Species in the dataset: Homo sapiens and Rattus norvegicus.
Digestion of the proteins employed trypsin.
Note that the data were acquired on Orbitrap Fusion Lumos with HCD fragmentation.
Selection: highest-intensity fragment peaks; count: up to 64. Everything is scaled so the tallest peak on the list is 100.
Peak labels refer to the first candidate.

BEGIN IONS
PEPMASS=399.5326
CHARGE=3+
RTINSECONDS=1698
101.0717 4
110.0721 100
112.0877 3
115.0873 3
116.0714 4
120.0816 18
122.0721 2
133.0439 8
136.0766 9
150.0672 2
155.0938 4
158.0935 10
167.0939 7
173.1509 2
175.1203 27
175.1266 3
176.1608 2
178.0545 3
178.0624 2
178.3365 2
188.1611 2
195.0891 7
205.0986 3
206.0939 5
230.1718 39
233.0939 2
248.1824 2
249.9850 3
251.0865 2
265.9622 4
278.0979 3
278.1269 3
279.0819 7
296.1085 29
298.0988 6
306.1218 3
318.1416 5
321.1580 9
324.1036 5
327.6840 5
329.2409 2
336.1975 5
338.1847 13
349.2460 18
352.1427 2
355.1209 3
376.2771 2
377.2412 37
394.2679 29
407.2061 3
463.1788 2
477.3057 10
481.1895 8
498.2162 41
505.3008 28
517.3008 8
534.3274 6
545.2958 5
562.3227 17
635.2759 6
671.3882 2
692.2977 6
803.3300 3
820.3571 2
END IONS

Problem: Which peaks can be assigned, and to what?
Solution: {"175.1203": "y1", "338.1847": "y2", "498.2162": "y3", "635.2759": "y4", "318.1416": "y4²⁺", "692.2977": "y5", "820.3571": "y6", "377.2412": "b1", "505.3008": "b2", "562.3227": "b3", "158.0935": "y1-NH3", "321.1580": "y2-NH3", "481.1895": "y3-NH3", "803.3300": "y6-NH3", "545.2958": "b3-NH3", "349.2460": "a1", "477.3057": "a2", "534.3274": "a3", "167.0939": "internal-GH-CO", "195.0891": "internal-GH", "296.1085": "internal-C[Carbamidomethyl]Y-CO", "298.0988": "internal-HC[Carbamidomethyl]", "324.1036": "internal-C[Carbamidomethyl]Y", "355.1209": "internal-GHC[Carbamidomethyl]", "101.0717": "imm Q", "110.0721": "imm H", "112.0877": "imm R-NH3", "120.0816": "imm F", "133.0439": "imm C(cam)", "136.0766": "imm Y", "230.1718": "cleaved tag"}

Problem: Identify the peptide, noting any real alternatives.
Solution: [TMT6plex]-FQGHC[Carbamidomethyl]YR (confidence 99%)